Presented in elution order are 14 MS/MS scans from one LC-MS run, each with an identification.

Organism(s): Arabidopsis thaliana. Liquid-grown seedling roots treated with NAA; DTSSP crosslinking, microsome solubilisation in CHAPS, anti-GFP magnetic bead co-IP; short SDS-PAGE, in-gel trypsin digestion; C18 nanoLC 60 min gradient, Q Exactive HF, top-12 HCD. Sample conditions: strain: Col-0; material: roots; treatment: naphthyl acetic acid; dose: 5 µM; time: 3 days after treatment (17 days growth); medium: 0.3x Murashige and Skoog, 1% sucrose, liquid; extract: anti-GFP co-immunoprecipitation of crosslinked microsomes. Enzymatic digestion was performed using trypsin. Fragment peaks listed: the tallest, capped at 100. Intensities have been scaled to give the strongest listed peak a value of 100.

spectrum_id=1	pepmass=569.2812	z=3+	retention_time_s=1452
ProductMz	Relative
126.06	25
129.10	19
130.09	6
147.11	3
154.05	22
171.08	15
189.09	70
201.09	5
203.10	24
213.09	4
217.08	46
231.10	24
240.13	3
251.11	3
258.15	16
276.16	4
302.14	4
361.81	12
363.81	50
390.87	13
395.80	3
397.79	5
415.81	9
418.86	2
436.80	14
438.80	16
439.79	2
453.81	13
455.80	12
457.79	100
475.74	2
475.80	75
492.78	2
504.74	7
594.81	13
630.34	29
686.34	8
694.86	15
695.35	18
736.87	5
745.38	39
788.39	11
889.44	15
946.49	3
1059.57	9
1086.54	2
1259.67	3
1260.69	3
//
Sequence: SETEAELEREKQEK
Estimated confidence: 0.99
Next best: nothing close
Annotation: 147.11 [y1 +K] | 276.16 [y2 +E] | 946.49 [y7] | 1059.57 [y8 +L] | 594.81 [y9^2 +E] | 1259.67 [y10 +A] | 630.34 [y10^2] | 694.86 [y11^2 +E] | 745.38 [y12^2 +T] | 217.08 [b2 +SE] | 129.10 [y1-18] | 130.09 [y1-17] | 258.15 [y2-18] | 686.34 [y11-17^2] | 736.87 [y12-17^2] | 189.09 [a2] | 695.35 [y11^2 isotope]

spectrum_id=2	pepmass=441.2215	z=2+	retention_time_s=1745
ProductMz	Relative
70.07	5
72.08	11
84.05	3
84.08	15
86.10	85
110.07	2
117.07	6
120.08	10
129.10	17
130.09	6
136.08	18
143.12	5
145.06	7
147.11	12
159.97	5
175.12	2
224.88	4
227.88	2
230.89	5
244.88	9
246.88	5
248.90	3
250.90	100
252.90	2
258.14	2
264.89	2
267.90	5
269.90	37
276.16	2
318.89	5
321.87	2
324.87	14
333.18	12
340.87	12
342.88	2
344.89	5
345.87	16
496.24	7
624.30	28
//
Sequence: SGLGAYGEK
Estimated confidence: 0.99
Next best: nothing close
Annotation: 147.11 [y1 +K] | 276.16 [y2 +E] | 333.18 [y3 +G] | 496.24 [y4 +Y] | 624.30 [y6 +GA] | 145.06 [b2 +SG] | 258.14 [b3 +L] | 129.10 [y1-18] | 130.09 [y1-17] | 117.07 [a2] | 84.05 [immonium E-18] | 84.08 [immonium K-17] | 86.10 [immonium L/I] | 136.08 [immonium Y]

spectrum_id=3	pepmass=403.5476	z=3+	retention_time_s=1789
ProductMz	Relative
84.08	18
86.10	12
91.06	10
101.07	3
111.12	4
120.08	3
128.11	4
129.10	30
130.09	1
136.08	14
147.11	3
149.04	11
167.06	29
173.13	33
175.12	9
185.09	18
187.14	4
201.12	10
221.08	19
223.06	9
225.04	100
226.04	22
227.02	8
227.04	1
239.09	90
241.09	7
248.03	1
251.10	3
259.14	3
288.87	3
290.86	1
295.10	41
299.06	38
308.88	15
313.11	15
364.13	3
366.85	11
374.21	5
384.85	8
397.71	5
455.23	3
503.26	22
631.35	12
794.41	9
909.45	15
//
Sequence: VTVDYKEAQR
Estimated confidence: 0.99
Next best: nothing close
Annotation: 175.12 [y1 +R] | 374.21 [y3 +AQ] | 503.26 [y4 +E] | 631.35 [y5 +K] | 794.41 [y6 +Y] | 397.71 [y6^2] | 909.45 [y7 +D] | 455.23 [y7^2] | 201.12 [b2 +VT] | 173.13 [a2] | 84.08 [immonium K-17] | 101.07 [immonium Q] | 136.08 [immonium Y]

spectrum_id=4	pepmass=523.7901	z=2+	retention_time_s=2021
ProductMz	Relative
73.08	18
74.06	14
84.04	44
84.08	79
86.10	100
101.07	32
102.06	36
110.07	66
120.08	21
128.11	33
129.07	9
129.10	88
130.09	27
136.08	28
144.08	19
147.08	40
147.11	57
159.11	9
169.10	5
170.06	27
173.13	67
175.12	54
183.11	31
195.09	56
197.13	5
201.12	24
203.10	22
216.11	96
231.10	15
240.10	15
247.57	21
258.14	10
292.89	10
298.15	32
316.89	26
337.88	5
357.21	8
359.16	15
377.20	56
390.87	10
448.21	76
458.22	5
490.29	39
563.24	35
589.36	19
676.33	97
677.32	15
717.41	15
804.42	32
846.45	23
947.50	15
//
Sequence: VTEQVLTEK
Estimated confidence: 0.99
Next best: nothing close
Annotation: 147.11 [y1 +K] | 377.20 [y3 +TE] | 490.29 [y4 +L] | 589.36 [y5 +V] | 717.41 [y6 +Q] | 846.45 [y7 +E] | 947.50 [y8 +T] | 201.12 [b2 +VT] | 458.22 [b4 +EQ] | 129.10 [y1-18] | 130.09 [y1-17] | 258.14 [y2-18] | 183.11 [b2-18] | 173.13 [a2] | 359.16 [int(TEQ)] | 74.06 [immonium T] | 84.04 [immonium E-18] | 84.08 [immonium K-17] | 86.10 [immonium L/I] | 101.07 [immonium Q] | 102.06 [immonium E]

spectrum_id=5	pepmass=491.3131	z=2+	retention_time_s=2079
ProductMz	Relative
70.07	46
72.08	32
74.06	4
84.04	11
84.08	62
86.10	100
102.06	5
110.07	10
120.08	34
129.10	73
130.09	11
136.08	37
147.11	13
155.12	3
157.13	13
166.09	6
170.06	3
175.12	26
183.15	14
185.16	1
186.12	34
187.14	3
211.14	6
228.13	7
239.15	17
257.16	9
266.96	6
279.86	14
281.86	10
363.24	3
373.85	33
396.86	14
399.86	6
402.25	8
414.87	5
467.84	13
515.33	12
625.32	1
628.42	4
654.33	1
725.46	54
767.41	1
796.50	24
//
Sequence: GKAPLIGVAR
Estimated confidence: 0.99
Next best: nothing close
Annotation: 175.12 [y1 +R] | 402.25 [y4 +GVA] | 515.33 [y5 +I] | 628.42 [y6 +L] | 725.46 [y7 +P] | 363.24 [y7^2] | 796.50 [y8 +A] | 186.12 [b2 +GK] | 257.16 [b3 +A] | 239.15 [b3-18] | 183.15 [int(PL-28)] | 211.14 [int(PL)] | 228.13 [int(GVA)] | 70.07 [immonium P] | 72.08 [immonium V] | 84.08 [immonium K-17] | 86.10 [immonium L/I]

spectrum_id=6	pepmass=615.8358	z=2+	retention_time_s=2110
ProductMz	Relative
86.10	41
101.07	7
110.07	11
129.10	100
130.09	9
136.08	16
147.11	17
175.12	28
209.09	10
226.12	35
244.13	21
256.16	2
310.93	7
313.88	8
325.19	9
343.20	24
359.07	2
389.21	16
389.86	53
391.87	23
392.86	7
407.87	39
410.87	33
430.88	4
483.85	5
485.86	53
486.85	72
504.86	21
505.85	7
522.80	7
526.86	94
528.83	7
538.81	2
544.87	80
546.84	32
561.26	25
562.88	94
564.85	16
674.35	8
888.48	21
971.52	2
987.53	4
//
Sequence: DKVTILGDGNAK
Estimated confidence: 0.99
Next best: nothing close
Annotation: 147.11 [y1 +K] | 389.21 [y4 +GNA] | 561.26 [y6 +GD] | 674.35 [y7 +L] | 888.48 [y9 +TI] | 244.13 [b2 +DK] | 343.20 [b3 +V] | 129.10 [y1-18] | 130.09 [y1-17] | 226.12 [b2-18] | 325.19 [b3-18] | 86.10 [immonium L/I]

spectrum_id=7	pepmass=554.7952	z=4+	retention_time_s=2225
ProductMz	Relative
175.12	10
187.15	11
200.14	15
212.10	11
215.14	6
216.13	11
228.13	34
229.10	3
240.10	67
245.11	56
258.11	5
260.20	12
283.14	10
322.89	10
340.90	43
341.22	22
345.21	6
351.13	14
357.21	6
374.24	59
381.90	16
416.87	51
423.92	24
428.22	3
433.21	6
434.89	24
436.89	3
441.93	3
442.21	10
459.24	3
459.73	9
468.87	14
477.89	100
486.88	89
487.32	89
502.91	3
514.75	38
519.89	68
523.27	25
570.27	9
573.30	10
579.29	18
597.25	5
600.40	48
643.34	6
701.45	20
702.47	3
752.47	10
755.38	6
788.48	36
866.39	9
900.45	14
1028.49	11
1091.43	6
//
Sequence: KKQEEEQQQQGSSTLINLK
Estimated confidence: 0.99
Next best: nothing close
Annotation: 260.20 [y2 +LK] | 374.24 [y3 +N] | 487.32 [y4 +I] | 600.40 [y5 +L] | 701.45 [y6 +T] | 788.48 [y7 +S] | 643.34 [b5] | 900.45 [b7 +EQ] | 1028.49 [b8 +Q] | 514.75 [b8^2] | 357.21 [y3-17] | 442.21 [b7-17^2] | 570.27 [b9-17^2] | 341.22 [int(LIN)]

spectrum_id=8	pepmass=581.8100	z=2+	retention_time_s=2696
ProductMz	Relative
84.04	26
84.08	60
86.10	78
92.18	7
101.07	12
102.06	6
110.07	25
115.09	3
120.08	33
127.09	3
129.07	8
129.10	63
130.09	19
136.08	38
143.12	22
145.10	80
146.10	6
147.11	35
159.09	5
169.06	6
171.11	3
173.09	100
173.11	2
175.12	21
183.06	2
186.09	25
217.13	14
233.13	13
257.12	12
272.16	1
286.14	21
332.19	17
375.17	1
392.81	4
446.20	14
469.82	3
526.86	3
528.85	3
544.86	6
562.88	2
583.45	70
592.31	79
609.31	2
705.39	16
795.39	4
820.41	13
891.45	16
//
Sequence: TAVADIPYGGAK
Estimated confidence: 0.99
Next best: nothing close
Annotation: 147.11 [y1 +K] | 332.19 [y4 +GGA] | 592.31 [y6 +PY] | 705.39 [y7 +I] | 820.41 [y8 +D] | 891.45 [y9 +A] | 173.09 [b2 +TA] | 272.16 [b3 +V] | 129.10 [y1-18] | 130.09 [y1-17] | 145.10 [a2] | 101.07 [int(GA-28)] | 129.07 [int(GA)] | 143.12 [int(AV-28)] | 171.11 [int(AV)] | 186.09 [int(GGA)] | 286.14 [int(VAD)] | 446.20 [int(PYGGA)] | 84.08 [immonium K-17] | 86.10 [immonium L/I] | 136.08 [immonium Y]

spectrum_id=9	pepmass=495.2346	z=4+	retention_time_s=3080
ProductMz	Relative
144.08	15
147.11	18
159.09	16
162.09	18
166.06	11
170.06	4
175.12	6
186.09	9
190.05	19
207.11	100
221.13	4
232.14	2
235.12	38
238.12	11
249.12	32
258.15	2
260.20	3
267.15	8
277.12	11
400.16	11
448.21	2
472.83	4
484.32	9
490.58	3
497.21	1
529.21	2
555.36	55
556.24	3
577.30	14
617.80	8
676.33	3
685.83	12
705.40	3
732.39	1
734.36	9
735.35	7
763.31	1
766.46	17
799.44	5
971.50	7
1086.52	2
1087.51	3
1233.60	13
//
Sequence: SFFEPHFDHEKGEMLK
Estimated confidence: 0.99
Next best: nothing close
Annotation: 147.11 [y1 +K] | 260.20 [y2 +L] | 577.30 [y5 +GEM] | 705.40 [y6 +K] | 971.50 [y8 +HE] | 1086.52 [y9 +D] | 1233.60 [y10 +F] | 685.83 [y11^2 +H] | 734.36 [y12^2 +P] | 207.11 [a2] | 400.16 [int(HFD)] | 529.21 [int(FDHE)]

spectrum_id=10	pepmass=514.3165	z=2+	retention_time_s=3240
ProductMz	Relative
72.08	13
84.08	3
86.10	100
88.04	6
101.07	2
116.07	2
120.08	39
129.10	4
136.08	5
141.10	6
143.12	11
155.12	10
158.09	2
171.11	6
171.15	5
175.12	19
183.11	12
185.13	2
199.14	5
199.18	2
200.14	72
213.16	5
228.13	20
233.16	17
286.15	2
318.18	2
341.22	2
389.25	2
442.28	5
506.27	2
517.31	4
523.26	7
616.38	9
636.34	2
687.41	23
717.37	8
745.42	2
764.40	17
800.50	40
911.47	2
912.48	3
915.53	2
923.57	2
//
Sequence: NILAVQTLR
Estimated confidence: 0.99
Next best: nothing close
Annotation: 175.12 [y1 +R] | 389.25 [y3 +TL] | 517.31 [y4 +Q] | 616.38 [y5 +V] | 687.41 [y6 +A] | 800.50 [y7 +L] | 228.13 [b2 +NI] | 341.22 [b3 +L] | 158.09 [y1-17] | 200.14 [a2] | 143.12 [int(AV-28)] | 171.11 [int(AV)] | 185.13 [int(LA)] | 72.08 [immonium V] | 86.10 [immonium L/I] | 101.07 [immonium Q]

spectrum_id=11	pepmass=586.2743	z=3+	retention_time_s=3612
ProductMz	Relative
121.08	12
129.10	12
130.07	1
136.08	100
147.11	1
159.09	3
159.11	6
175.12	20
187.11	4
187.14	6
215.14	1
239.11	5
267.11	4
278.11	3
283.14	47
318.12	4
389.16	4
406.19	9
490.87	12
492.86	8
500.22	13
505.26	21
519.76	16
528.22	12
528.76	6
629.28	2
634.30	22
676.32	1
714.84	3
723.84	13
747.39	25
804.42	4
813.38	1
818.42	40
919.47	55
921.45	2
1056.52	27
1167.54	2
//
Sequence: FYGGFEHTALEVAC[Carbamidomethyl]R
Estimated confidence: 0.99
Next best: nothing close
Annotation: 175.12 [y1 +R] | 406.19 [y3 +AC[Carbamidomethyl]] | 505.26 [y4 +V] | 634.30 [y5 +E] | 747.39 [y6 +L] | 818.42 [y7 +A] | 919.47 [y8 +T] | 1056.52 [y9 +H] | 528.76 [y9^2] | 723.84 [y13^2] | 676.32 [b12^2] | 318.12 [y2-17] | 389.16 [y3-17] | 519.76 [y9-18^2] | 1167.54 [y10-18] | 714.84 [y13-18^2] | 283.14 [a2] | 239.11 [int(HT)] | 267.11 [int(EH)] | 278.11 [int(YGG)] | 136.08 [immonium Y]

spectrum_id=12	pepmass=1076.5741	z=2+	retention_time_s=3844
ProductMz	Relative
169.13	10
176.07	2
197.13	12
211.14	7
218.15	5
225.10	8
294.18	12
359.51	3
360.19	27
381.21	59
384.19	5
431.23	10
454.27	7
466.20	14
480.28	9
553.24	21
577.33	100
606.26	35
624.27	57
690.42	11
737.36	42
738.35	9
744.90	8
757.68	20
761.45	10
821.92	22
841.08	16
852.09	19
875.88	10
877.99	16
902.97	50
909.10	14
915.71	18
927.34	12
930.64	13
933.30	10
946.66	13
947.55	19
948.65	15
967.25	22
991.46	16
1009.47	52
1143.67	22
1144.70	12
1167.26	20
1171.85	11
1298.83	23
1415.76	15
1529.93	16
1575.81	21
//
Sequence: NVDHSAIGSQPLTAALPVYAK
Estimated confidence: 0.99
Next best: nothing close
Annotation: 218.15 [y2 +AK] | 381.21 [y3 +Y] | 480.28 [y4 +V] | 577.33 [y5 +P] | 690.42 [y6 +L] | 761.45 [y7 +A] | 1143.67 [y11] | 466.20 [b4] | 553.24 [b5 +S] | 624.27 [b6 +A] | 737.36 [b7 +I] | 1009.47 [b10 +GSQ] | 1575.81 [b16] | 606.26 [b6-18] | 991.46 [b10-18] | 169.13 [int(PV-28)] | 197.13 [int(PV)] | 211.14 [int(PL)] | 225.10 [int(HS)] | 360.19 [int(PVY)] | 431.23 [int(PVYA)] | 454.27 [int(PLTAA)]

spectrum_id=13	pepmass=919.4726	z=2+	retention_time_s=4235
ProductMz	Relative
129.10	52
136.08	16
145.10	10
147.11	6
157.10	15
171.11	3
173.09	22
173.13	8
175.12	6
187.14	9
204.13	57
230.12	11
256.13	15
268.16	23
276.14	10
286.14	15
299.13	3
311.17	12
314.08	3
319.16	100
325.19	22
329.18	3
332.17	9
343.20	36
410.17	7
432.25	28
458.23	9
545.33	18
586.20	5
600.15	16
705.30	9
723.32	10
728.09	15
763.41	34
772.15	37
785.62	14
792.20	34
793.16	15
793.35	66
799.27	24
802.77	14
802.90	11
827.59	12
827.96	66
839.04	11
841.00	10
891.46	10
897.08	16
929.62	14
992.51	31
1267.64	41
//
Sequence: ATIGVEFQTQSMLIDGK
Estimated confidence: 0.99
Next best: nothing close
Annotation: 147.11 [y1 +K] | 204.13 [y2 +G] | 319.16 [y3 +D] | 432.25 [y4 +I] | 545.33 [y5 +L] | 763.41 [y7 +SM] | 891.46 [y8 +Q] | 992.51 [y9 +T] | 1267.64 [y11 +FQ] | 173.09 [b2 +AT] | 343.20 [b4 +IG] | 129.10 [y1-18] | 268.16 [b3-18] | 325.19 [b4-18] | 145.10 [a2] | 157.10 [int(GV)] | 171.11 [int(IG)] | 230.12 [int(QT)] | 276.14 [int(FQ)] | 286.14 [int(GVE)]

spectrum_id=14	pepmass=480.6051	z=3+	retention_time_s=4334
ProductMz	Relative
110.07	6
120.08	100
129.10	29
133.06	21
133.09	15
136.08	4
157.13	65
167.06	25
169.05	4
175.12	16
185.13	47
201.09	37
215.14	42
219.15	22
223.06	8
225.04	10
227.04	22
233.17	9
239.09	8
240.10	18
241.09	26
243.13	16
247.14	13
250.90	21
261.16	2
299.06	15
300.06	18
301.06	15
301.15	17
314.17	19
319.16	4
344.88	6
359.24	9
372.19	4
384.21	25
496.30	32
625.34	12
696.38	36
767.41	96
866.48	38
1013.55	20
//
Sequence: LAEIFVAAEHALR
Estimated confidence: 0.99
Next best: nothing close
Annotation: 175.12 [y1 +R] | 359.24 [y3 +AL] | 496.30 [y4 +H] | 625.34 [y5 +E] | 696.38 [y6 +A] | 767.41 [y7 +A] | 384.21 [y7^2] | 866.48 [y8 +V] | 1013.55 [y9 +F] | 185.13 [b2 +LA] | 314.17 [b3 +E] | 157.13 [a2] | 201.09 [int(AE)] | 215.14 [int(EI-28)] | 219.15 [int(FV-28)] | 233.17 [int(IF-28)] | 243.13 [int(EI)] | 247.14 [int(FV)] | 261.16 [int(IF)] | 110.07 [immonium H] | 120.08 [immonium F]